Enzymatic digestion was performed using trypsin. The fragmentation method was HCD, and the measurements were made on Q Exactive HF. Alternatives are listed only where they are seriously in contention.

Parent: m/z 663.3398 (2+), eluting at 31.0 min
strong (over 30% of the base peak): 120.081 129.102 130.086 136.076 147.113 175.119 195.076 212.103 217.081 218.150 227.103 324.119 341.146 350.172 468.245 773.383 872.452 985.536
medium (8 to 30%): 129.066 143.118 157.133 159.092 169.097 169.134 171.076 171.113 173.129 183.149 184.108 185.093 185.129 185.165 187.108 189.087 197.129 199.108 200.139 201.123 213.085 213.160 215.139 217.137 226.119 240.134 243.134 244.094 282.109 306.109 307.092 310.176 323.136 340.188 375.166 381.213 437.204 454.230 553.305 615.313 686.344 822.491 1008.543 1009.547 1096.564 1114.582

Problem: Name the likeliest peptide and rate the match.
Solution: NPEIVSAFSYAK [near certain]

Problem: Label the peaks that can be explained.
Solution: 129.102 -> y1-H2O | 773.383 -> y7 | 136.076 -> Y immonium | 872.452 -> y8 | 212.103 -> b2 | 120.081 -> F immonium | 341.146 -> b3 | 147.113 -> y1 | 195.076 -> b2-NH3 | 324.119 -> b3-NH3 | 227.103 -> PE internal | 985.536 -> y9 | 218.150 -> y2 | 130.086 -> y1-NH3 | 468.245 -> y4 | 199.108 -> PE-CO internal | 615.313 -> y5 | 381.213 -> y3 | 686.344 -> y6 | 215.139 -> EI-CO internal | 340.188 -> PEI internal | 1114.582 -> y10 | 185.165 -> IV-CO internal | 184.108 -> a2 | 201.123 -> y2-NH3 | 213.160 -> IV internal | 243.134 -> EI internal | 454.230 -> b4 | 437.204 -> b4-NH3 | 187.108 -> VS internal | 323.136 -> b3-H2O | 1096.564 -> y10-H2O | 200.139 -> y2-H2O | 169.097 -> VS-H2O internal